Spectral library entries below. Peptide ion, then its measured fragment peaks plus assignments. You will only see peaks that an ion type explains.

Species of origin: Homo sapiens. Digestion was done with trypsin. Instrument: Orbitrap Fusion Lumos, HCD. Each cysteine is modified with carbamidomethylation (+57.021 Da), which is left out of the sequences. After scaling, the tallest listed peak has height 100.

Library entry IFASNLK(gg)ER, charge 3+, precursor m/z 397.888
* {120.080, 100} "imm(F)"
* {175.119, 22} "y(1)"
* {233.165, 42} "a(2)"
* {261.159, 16} "b(2)"
* {304.161, 42} "y(2)"
* {546.300, 65} "y(3)"
* {659.385, 26} "y(4)"
* {773.428, 27} "y(5)"
* {860.458, 55} "y(6)"
Probability correct: 0.99

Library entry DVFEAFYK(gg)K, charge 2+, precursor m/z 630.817
* {120.080, 62} "imm(F)"
* {129.102, 9} "y(1)-H2O"
* {130.087, 6} "y(1)-NH3"
* {136.075, 17} "imm(Y)"
* {147.113, 6} "y(1)"
* {187.108, 100} "a(2)"
* {215.102, 57} "b(2)"
* {249.123, 30} "int FE-CO"
* {277.118, 46} "int FE"
* {348.154, 13} "int FEA"
* {362.171, 20} "b(3)"
* {389.251, 30} "y(2)"
* {523.769, 11} "y(7)++"
* {552.314, 38} "y(3)"
* {553.280, 9} "int FYK(gg)"
* {562.252, 7} "b(5)"
* {699.382, 48} "y(4)"
* {770.421, 92} "y(5)"
* {881.444, 10} "y(6)-H2O"
* {899.464, 66} "y(6)"
* {1046.531, 65} "y(7)"
Probability correct: 0.99